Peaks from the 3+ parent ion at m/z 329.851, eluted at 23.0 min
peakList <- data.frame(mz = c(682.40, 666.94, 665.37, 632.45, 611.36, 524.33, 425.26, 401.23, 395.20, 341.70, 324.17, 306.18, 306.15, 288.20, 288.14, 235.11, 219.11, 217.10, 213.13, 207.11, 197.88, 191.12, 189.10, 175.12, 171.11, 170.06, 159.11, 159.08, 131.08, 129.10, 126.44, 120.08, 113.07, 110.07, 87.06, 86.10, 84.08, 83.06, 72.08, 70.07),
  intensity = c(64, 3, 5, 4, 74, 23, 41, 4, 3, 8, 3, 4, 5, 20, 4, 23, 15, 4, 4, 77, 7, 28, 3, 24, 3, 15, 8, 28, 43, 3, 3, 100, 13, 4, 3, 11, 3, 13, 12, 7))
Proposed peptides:
1. SAFSIGIHR	medium
Ion assignments: 175.12 -> y1+; 425.26 -> y3+; 213.13 -> y3++; 682.40 -> y6+; 341.70 -> y6++; 159.08 -> b2+; 306.15 -> b3+; 665.37 -> y6-NH3+; 288.14 -> b3-H2O+; 131.08 -> a2+; 171.11 -> internal-IG; 191.12 -> internal-AF-CO; 207.11 -> internal-FS-CO; 217.10 -> internal-FS-H2O; 219.11 -> internal-AF; 235.11 -> internal-FS; 86.10 -> L/I immonium; 110.07 -> H immonium; 120.08 -> F immonium

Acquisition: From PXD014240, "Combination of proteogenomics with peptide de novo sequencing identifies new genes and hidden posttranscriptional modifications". The sample material stems from Sordaria macrospora. Sample conditions: strain: R19027 (wild type); genotype: wild type; genome: PRJNA391581; material: mycelium; time: 7 days; medium: BMM liquid medium; method: trypsin digestion, pH 8. The peptides come from proteins digested with trypsin.